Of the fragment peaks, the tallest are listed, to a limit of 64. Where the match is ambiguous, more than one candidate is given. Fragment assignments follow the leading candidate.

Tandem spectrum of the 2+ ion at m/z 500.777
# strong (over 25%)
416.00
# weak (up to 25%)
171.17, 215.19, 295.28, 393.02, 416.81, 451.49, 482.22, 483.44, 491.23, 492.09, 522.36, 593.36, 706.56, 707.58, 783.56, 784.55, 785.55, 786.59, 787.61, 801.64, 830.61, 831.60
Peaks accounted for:
830.61  y7
416.00  y7^2
451.49  y8^2
831.60  y7 iso1
Best hit: VAPNLDFPK (90%)
Modified residues: none; Elemental formula: C47H73N11O13; Theoretical neutral mass: 999.5389 Da; Matched intensity: 76%; Bond coverage: 2 of 8; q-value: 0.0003; From protein: ATP synthase F1 complex delta/epsilon subunit N-terminal domain-containing protein (SELMODRAFT_166842, D8R026); Position in protein: 54-62; Species: Selaginella moellendorffii; Order not fixed by the main ion series: P3-K9

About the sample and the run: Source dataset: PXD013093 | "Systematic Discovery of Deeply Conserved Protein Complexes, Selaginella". In terms of species, the sample is from Selaginella moellendorffii. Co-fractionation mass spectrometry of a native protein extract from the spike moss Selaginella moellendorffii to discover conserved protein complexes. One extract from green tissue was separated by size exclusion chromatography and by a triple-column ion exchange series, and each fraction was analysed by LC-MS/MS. Conditions of this sample: run type: fraction series; material: green tissue; extract: native protein extract, size exclusion chromatography; fraction: SEC fraction 06. Enzyme: trypsin. Data acquired on Orbitrap Fusion Lumos. The fragment scans are low resolution (about ±0.5 m/z).